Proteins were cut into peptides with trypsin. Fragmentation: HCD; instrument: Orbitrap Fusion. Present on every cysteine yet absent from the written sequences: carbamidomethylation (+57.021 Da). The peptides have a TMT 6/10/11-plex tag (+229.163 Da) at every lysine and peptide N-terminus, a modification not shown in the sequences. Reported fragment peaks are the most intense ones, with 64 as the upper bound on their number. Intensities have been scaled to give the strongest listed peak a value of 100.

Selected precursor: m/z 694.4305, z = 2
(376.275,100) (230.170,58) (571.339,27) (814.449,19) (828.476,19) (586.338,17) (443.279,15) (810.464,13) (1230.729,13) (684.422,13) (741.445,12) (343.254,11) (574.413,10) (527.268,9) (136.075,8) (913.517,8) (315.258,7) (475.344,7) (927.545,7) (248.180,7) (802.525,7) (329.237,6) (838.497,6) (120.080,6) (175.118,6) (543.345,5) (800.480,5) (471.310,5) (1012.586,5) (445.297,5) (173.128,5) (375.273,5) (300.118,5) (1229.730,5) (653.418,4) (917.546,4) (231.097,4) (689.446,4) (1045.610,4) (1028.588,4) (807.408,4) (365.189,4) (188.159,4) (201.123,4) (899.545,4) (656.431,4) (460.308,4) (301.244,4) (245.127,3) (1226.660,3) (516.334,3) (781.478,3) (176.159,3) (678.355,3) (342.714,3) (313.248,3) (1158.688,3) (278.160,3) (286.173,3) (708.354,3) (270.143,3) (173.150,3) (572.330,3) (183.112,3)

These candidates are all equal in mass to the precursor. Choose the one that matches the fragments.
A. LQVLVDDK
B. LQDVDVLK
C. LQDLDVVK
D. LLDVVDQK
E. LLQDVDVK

It's C: LQDLDVVK.

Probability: 99%
Ions assigned:
mz,ion
230.170,tag ion
315.258,a1
343.254,b1
376.275,y1
471.310,b2
475.344,y2
574.413,y3
586.338,b3
689.446,y4
802.525,y5
814.449,b5
899.545,y6-H2O
913.517,b6
917.546,y6
1012.586,b7
1028.588,y7-NH3
1045.610,y7